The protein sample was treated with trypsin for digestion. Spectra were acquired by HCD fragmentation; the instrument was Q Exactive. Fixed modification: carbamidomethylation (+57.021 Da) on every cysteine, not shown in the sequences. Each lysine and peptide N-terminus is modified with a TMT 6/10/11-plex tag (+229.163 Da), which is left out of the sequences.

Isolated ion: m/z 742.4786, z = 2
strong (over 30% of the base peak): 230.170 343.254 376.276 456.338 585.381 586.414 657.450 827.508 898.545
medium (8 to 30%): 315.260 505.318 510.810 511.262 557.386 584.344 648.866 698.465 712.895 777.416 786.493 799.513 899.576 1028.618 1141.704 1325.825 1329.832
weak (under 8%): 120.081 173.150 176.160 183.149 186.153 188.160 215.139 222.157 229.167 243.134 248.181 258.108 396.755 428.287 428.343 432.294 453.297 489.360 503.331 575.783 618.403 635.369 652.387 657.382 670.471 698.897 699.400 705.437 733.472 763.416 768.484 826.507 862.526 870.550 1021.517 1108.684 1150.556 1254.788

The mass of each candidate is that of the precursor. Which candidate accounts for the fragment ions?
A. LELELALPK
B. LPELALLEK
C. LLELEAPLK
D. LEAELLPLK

Answer: C

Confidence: 99%
Fragment assignments: 376.276 = y1 | 489.360 = y2 | 586.414 = y3 | 657.450 = y4 | 786.493 = y5 | 899.576 = y6 | 1028.618 = y7 | 1141.704 = y8 | 343.254 = b1 | 456.338 = b2 | 585.381 = b3 | 698.465 = b4 | 827.508 = b5 | 898.545 = b6 | 1108.684 = b8 | 768.484 = y5-H2O | 315.260 = a1 | 428.343 = a2 | 557.386 = a3 | 670.471 = a4 | 799.513 = a5 | 870.550 = a6 | 733.472 = precursor-H2O 2+ | 215.139 = internal LE-CO | 243.134 = internal LE | 230.170 = cleaved tag